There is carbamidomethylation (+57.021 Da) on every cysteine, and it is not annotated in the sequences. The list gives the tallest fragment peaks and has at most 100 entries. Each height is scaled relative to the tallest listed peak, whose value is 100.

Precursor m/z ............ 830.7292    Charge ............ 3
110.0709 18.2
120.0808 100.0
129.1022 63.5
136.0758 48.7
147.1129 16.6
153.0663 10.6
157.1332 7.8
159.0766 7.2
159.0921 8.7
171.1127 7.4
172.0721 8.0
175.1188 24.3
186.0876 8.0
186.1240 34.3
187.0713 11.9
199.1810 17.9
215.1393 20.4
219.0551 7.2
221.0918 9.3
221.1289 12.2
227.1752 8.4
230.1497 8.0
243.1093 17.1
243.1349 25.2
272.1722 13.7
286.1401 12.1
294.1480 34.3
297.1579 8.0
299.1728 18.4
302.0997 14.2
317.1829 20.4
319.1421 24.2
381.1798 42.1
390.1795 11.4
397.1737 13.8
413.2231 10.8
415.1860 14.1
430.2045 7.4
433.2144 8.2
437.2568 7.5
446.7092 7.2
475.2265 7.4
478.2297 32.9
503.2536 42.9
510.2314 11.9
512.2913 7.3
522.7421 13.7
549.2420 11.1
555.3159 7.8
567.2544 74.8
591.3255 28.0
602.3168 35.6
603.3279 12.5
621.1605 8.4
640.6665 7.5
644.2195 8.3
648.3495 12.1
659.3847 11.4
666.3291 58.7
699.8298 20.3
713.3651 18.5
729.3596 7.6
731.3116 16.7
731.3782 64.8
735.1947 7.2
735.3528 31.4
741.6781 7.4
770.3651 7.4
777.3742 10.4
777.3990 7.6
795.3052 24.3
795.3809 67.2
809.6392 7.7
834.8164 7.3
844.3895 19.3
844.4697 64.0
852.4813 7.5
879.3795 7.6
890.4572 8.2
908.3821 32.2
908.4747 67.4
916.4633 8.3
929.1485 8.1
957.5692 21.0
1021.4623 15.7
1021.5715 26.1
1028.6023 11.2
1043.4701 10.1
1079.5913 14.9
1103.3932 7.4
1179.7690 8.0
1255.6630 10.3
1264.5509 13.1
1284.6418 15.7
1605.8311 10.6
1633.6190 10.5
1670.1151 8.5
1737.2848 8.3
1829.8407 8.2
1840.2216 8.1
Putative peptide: YGKELGEDSTFGNALIEVGESM[Oxidation]K - very likely, 90%
Mods: oxidation on M22
Precursor mass error: +1.0 ppm
Protein: Endophilin-A3 (SH3GL3, Q99963)
Location: 100-122
Taxon: Homo sapiens
Precursor neutral mass: 2489.166 Da
Order not shown by the fragments: Y1-G2, K3-E4, G6-E7, S9-V18
Assignments: 120.08 [F immonium], 567.25 [y5], 129.10 [y1-H2O], 136.08 [Y immonium], 381.18 [y3], 602.32 [y6-CH4SO], 294.15 [y2], 478.23 [b4], 591.33 [b5], 319.14 [internal FGN], 317.18 [y3-CH4SO], 299.17 [internal NAL], 243.11 [internal GNA], 147.11 [y1], 302.10 [internal GED], 286.14 [internal EVG], 510.23 [y4], 390.18 [internal FGNA], 549.24 [y5-H2O], 777.37 [b7], 221.09 [b2], 230.15 [y2-CH4SO], 446.71 [b8++]

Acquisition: This sample is of Homo sapiens origin. Conditions of this sample: clinical group: histologically normal; time: adult; material: frontal cortex; extract: basic reversed-phase peptide fractionation; method: basic reversed-phase fractionation, LTQ Orbitrap Elite; fraction: 16. Enzymatic digestion was performed using trypsin. Spectra were acquired by HCD fragmentation.